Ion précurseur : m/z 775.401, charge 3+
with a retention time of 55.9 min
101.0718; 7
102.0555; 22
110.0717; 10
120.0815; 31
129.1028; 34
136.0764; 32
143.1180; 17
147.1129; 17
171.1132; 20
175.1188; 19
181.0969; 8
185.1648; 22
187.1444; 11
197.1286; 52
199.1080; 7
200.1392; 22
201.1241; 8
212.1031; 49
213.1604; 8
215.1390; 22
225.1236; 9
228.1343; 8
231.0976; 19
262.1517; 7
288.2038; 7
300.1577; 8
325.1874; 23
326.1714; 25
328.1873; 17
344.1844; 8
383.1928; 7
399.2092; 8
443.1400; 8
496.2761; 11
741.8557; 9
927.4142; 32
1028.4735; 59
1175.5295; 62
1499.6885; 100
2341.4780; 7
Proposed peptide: LTELGIPTPNLFTGGHNYHSR 0.90
Monoisotopic mass: 2323.1709 Da | Share of listed intensity explained: 82% | Cleavages seen: 9 of 20 | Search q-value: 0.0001 | Protein: Peptidase T (pepT, A0A0B7GVF1) | Measured neutral mass: 2323.181 Da | Order taken from the database: L1-T2, L4-T8, P9-L11, G14-Y18
Matched peaks:
1499.6885 y13
1175.5295 y10
1028.4735 y9
197.1286 b2-H2O
212.1031 internal PN
927.4142 y8
136.0764 immonium Y
120.0815 immonium F
326.1714 b3-H2O
325.1874 internal PNL
200.1392 internal NL-CO
215.1390 b2
102.0555 immonium E
171.1132 internal LG
175.1188 y1
231.0976 internal TE
143.1180 internal LG-CO
187.1444 a2
496.2761 b5-H2O
110.0717 immonium H
741.8557 y13-NH3^2
344.1844 b3
399.2092 y3
228.1343 internal NL
181.0969 internal PT-H2O
300.1577 internal ELG
199.1080 internal PT
262.1517 y2

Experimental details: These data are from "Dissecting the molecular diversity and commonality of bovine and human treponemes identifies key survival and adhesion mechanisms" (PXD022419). Recorded for this sample: material: cell pellet. Cleavage enzyme: trypsin. The data come from Q Exactive.